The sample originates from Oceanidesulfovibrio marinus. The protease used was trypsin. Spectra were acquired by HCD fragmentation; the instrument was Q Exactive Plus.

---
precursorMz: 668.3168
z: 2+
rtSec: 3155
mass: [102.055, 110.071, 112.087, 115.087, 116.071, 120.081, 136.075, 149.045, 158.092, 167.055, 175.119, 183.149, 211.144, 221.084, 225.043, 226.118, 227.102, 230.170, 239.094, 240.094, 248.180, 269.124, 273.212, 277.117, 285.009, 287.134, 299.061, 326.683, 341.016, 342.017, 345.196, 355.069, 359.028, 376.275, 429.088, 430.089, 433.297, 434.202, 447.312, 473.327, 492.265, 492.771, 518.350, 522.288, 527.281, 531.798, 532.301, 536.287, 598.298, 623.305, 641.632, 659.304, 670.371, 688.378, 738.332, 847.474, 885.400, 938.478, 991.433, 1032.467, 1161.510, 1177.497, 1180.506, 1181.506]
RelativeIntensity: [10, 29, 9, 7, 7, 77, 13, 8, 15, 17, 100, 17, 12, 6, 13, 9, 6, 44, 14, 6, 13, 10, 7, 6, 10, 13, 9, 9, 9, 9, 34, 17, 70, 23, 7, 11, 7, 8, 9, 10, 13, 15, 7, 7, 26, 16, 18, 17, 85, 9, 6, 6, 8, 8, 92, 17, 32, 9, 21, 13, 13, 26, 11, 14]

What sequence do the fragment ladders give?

The uncharged mass of the precursor at m/z 668.3168 (2+) is 1334.619 Da.

Beginning at water plus a proton (19.018), read the y ions from the C-terminus:
y1 175.119: +156.101 = R
y(n) 598.298: +423.179 = residues left unassigned
y(n) 991.433: +393.135 = residues left unassigned
Subtracting the last y ion from MH+: 344.19 = D with the terminal +229.16

b series from the N-terminal end, starting value H+ (1.007):
b1 345.196: +344.189 = D with the terminal +229.16
b2 492.265: +147.069 = F
b3 623.305: +131.040 = M
b4 738.332: +115.027 = D
b5 885.400: +147.068 = F
b6 1032.467: +147.067 = F
b7 1161.510: +129.043 = E
The whole peptide (MH+ - H2O) lies 156.11 above the last b ion, matching R

Sequence matched: [+229.1629]-DFMDFFER (theoretical mass 1334.617 Da).

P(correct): 0.99
What each peak is: 102.055 (Imm-E), 112.087 (Imm-R-NH3), 120.081 (Imm-F), 158.092 (y1-NH3+), 175.119 (y1+), 230.170 (cleaved tag), 277.117 (internal FE), 287.134 (y2-NH3+), 345.196 (b1+), 434.202 (y3-NH3+), 492.265 (b2+), 598.298 (y4+), 623.305 (b3+), 659.304 (parent-H2O++), 738.332 (b4+), 885.400 (b5+), 991.433 (y7+), 1032.467 (b6+), 1161.510 (b7+)